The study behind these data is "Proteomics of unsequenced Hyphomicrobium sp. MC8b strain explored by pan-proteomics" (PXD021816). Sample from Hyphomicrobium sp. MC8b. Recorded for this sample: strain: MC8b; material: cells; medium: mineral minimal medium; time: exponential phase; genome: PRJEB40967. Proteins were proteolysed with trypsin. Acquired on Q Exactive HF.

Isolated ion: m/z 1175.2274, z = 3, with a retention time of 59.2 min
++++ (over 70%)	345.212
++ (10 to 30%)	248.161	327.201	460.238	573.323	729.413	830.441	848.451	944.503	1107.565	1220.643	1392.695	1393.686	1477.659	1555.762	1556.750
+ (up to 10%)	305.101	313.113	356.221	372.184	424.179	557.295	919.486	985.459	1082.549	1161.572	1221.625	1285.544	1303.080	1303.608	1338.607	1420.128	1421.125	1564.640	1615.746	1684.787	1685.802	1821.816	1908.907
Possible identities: unknown